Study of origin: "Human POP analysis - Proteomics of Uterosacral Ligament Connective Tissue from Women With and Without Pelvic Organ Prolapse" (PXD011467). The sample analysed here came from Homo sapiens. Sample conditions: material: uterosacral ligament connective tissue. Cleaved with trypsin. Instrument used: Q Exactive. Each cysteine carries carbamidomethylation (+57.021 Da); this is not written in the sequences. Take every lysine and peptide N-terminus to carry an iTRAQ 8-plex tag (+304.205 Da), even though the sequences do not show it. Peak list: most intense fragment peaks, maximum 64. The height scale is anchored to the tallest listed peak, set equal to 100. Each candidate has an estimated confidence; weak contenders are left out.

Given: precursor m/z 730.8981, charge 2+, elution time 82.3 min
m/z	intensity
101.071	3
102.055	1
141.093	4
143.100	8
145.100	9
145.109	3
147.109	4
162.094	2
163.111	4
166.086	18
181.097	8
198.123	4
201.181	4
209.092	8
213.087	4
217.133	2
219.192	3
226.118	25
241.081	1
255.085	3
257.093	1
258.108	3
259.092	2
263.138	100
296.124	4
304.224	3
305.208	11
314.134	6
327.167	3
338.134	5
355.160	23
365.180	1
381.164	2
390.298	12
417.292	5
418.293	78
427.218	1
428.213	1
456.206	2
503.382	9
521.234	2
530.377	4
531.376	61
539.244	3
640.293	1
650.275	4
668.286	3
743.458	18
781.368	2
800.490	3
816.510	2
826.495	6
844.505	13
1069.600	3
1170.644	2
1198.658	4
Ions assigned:
  166.086 y1
  263.138 y2
  418.293 b1
  531.376 b2
  743.458 b4
  844.505 b5
  1198.658 b8
  826.495 b5-H2O
  390.298 a1
  503.382 a2
  816.510 a5
  198.123 internal PQ-CO
  213.087 internal PD
  226.118 internal PQ
  258.108 internal QE
  296.124 internal PDT-H2O
  314.134 internal PDT
  327.167 internal TPQ
  355.160 internal PQE
  427.218 internal LPDT
  456.206 internal TPQE
  539.244 internal PDTPQ
  668.286 internal PDTPQE
  101.071 immonium Q
  102.055 immonium E
Candidates: {"ILPDTPQEPF": 0.99}
Elemental formula: C61[13C]7H105N14[15N]O20
Calculated mass: 1459.7866 Da
Precursor error: -3.4 ppm
Intensity explained: 78%
Protein match: Collagen alpha-1(XIV) chain (COL14A1, Q05707)
Organism: Homo sapiens
Specificity: one end was not made by the enzyme